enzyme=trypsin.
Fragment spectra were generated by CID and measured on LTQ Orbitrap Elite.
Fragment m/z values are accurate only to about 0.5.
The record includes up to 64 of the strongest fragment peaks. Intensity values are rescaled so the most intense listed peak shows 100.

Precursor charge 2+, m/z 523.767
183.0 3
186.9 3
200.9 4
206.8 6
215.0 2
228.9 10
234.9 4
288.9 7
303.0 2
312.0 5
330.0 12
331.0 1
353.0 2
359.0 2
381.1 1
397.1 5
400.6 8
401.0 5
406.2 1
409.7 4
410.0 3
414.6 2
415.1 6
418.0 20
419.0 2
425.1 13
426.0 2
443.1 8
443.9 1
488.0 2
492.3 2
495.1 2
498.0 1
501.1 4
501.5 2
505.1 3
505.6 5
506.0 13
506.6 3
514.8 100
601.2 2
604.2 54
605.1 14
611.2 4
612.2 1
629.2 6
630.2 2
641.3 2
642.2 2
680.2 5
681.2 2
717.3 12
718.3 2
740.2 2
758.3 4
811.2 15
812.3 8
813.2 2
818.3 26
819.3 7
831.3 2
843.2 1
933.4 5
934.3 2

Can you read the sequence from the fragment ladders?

The neutral mass of the precursor (m/z 523.767, 2+) is 1045.519 Da.

The y ions, taken from the C-terminus, build up from water plus a proton (19.018):
y2 288.9: +269.9 = perhaps N + R (order unknown)
y3 418.0: +129.1 = E
y4 604.2: +186.2 = W
y5 717.3: +113.1 = L/I
y6 818.3: +101.0 = T
y7 933.4: +115.1 = D
Mass difference, last y ion to MH+: 113.1 = L/I

In the b series, reading runs from the N-terminus and begins at a proton (1.007):
b2 228.9: +227.9 = perhaps D + L/I, or E + V, or M + P, or N + N (order unknown)
b3 330.0: +101.1 = T
b4 443.1: +113.1 = L/I
b5 629.2: +186.1 = W
b6 758.3: +129.1 = E
Taking water and the last b ion from MH+ leaves 270.2 = perhaps N + R (order unknown)

Putting the steps together: LDTLWE{269.9}. This is not a full sequence. L is written for L/I.

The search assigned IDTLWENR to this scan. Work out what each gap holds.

Gap 269.9 -> NR (270.144)
Calculated mass 1045.519 Da; observed 1045.519 Da.

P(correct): 0.99
Assigned peaks: 200.9 is a2, 228.9 is b2, 288.9 is y2, 312.0 is b3-H2O, 330.0 is b3, 409.7 is y6++, 415.1 is a4, 418.0 is y3, 419.0 is y3 isotope, 425.1 is b4-H2O, 426.0 is b4-H2O isotope, 443.1 is b4, 443.9 is b4 isotope, 514.8 is p-H2O++, 604.2 is y4, 605.1 is y4 isotope, 611.2 is b5-H2O, 612.2 is b5-H2O isotope, 629.2 is b5, 630.2 is b5 isotope, 717.3 is y5, 718.3 is y5 isotope, 758.3 is b6, 818.3 is y6, 819.3 is y6 isotope, 933.4 is y7, 934.3 is y7 isotope